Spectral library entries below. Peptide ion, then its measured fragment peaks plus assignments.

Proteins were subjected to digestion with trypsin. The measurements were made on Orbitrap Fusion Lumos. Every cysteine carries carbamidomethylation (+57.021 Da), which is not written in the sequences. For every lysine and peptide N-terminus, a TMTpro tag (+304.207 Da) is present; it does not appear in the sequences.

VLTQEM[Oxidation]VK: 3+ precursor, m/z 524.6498
110.071 = 9%
213.087 = 4%
219.116 = 5%
226.810 = 3%
226.825 = 51%
230.113 = 4% internal-TQ
230.170 = 7%
241.082 = 7%
258.109 = 3% internal-QE
259.075 = 8% internal-EM[Oxidation]-H2O
277.085 = 4% internal-EM[Oxidation]
300.706 = 12%
305.214 = 12% intact tag
309.219 = 14%
309.711 = 3%
317.217 = 3%
364.736 = 9%
370.106 = 3%
376.288 = 10% a1
388.116 = 6%
388.289 = 7%
404.283 = 53% b1
411.253 = 5%
438.261 = 5%
450.318 = 7%
451.320 = 100% y1
461.306 = 6%
477.057 = 4%
497.309 = 5%
501.325 = 24%
517.367 = 55% b2
550.389 = 52% y2
561.339 = 14%
561.842 = 31%
600.403 = 19% b3-H2O
608.334 = 4%
616.371 = 4%
618.416 = 36% b3
633.426 = 16% y3-CH4SO
635.442 = 5%
659.445 = 3%
697.429 = 3% y3
705.911 = 8%
707.911 = 4%
708.923 = 4%
709.417 = 6%
746.471 = 20% b4
762.469 = 10% y4-CH4SO
840.501 = 7%
845.515 = 5%
847.523 = 11% a5
875.515 = 16% b5
886.512 = 15%
890.524 = 9% y5-CH4SO
892.529 = 11%
893.533 = 12%
971.359 = 3%
Probability correct: 0.99

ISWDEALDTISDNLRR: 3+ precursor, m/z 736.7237
175.119 = 19% y1
226.821 = 100%
229.117 = 5% internal-LD
230.169 = 5%
279.677 = 35% y4(2+)
291.788 = 5%
305.214 = 11% intact tag
380.705 = 7% y6(2+)
390.304 = 5% a1
418.299 = 14% b1
451.318 = 12%
468.243 = 6%
478.765 = 4% y8-H2O(2+)
487.771 = 49% y8(2+)
505.331 = 14% b2
541.320 = 6% y4-NH3
545.284 = 8% y9(2+)
558.344 = 15% y4
587.568 = 4%
602.329 = 4%
637.345 = 5% y11(2+)
637.847 = 9%
638.314 = 6%
643.829 = 6%
673.379 = 6% y5
692.411 = 5%
693.358 = 6% y12-NH3(2+)
696.423 = 4%
701.862 = 22% y12(2+)
731.054 = 9% prec-NH3(3+)
743.378 = 17% y6-NH3
760.398 = 10% y6
800.421 = 5%
806.434 = 30% b4
853.299 = 4%
856.459 = 11% y7-NH3
895.934 = 11% y15(2+)
935.474 = 21% b5
940.492 = 4%
957.512 = 12% y8-NH3
974.539 = 11% y8
1006.514 = 20% b6
1016.006 = 14%
1024.513 = 35%
1026.524 = 18%
1027.523 = 38%
1072.536 = 13% y9-NH3
1125.408 = 4%
1155.776 = 6%
1185.623 = 6% y10-NH3
1234.625 = 8% b8
1870.940 = 4%
2188.537 = 5%
Probability correct: 0.99